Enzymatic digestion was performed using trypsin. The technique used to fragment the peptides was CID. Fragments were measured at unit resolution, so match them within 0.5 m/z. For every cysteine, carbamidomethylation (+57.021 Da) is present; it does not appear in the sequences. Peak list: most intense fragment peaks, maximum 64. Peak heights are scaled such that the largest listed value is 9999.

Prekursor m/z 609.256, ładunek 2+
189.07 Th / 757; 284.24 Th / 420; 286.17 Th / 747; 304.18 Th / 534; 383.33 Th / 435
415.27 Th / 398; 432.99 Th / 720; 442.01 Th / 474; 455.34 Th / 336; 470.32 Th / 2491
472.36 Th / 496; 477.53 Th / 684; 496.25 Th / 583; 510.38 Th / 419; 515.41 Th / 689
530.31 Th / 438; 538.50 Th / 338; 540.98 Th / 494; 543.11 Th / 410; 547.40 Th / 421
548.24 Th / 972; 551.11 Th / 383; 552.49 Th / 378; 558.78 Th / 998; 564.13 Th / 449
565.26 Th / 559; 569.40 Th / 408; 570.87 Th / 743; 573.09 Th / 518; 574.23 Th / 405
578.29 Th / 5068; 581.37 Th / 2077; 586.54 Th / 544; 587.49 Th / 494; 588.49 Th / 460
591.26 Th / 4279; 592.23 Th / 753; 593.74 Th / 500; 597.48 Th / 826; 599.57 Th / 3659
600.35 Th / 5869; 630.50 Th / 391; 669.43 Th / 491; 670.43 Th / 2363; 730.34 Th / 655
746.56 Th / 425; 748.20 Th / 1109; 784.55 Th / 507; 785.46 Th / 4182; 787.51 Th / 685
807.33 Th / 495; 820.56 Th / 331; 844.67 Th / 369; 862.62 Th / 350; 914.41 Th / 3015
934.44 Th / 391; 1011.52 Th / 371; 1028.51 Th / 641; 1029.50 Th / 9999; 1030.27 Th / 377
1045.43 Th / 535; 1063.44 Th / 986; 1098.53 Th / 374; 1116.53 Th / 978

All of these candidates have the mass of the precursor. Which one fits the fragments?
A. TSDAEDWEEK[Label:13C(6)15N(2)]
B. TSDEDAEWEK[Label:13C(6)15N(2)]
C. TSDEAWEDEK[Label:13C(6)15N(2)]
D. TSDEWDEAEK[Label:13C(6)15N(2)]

Candidate B.

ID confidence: 99%
Peak labels: {"284.24": "y2", "470.32": "y3", "670.43": "y5", "785.46": "y6", "914.41": "y7", "1029.50": "y8", "515.41": "y8^2+", "1116.53": "y9", "558.78": "y9^2+", "189.07": "b2", "304.18": "b3", "548.24": "b5", "748.20": "b7", "934.44": "b8", "1063.44": "b9", "581.37": "y4-18", "1011.52": "y8-18", "1098.53": "y9-18", "286.17": "b3-18", "415.27": "b4-18", "530.31": "b5-18", "730.34": "b7-18", "1045.43": "b9-18", "591.26": "a6", "600.35": "precursor-18^2+"}